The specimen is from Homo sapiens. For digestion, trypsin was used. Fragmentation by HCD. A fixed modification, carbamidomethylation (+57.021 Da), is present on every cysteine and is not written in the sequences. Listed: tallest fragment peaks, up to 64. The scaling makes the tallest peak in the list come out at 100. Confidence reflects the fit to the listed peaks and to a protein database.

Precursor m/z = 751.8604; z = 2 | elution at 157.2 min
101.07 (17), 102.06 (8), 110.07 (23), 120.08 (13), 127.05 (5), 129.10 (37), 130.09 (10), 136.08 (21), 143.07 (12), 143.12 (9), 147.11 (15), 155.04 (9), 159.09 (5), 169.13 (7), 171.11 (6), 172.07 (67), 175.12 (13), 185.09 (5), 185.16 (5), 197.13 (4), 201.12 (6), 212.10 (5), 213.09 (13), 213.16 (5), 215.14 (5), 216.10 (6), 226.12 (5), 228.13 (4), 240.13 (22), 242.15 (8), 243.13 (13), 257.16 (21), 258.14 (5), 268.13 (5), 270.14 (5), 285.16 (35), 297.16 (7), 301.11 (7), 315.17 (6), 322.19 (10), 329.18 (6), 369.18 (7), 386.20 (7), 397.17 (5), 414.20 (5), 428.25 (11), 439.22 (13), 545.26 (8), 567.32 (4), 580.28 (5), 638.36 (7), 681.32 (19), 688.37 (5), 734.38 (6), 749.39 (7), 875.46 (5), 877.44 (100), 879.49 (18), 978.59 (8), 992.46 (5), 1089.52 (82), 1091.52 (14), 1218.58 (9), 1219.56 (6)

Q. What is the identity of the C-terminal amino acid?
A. Arginine (R).

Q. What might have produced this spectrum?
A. GNIEPDPVTEEFR (very strong, 99%)

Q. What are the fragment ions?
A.
y7: 877.44
y9: 1089.52
b2: 172.07
b3: 285.16
a3: 257.16
y5: 681.32
PD internal: 213.09
IE internal: 243.13
immonium F: 120.08
y7^2: 439.22
y1: 175.12
y2: 322.19
b2-NH3: 155.04
immonium E: 102.06
y9^2: 545.26
PV-CO internal: 169.13
a4: 386.20
VT internal: 201.12
y8: 992.46
IE-CO internal: 215.14
y4: 580.28
PD-CO internal: 185.09
b3-NH3: 268.13
b4-NH3: 397.17
b4: 414.20
NI internal: 228.13
PV internal: 197.13

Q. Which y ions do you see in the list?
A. y1, y2, y4, y5, y7, y8 and y9.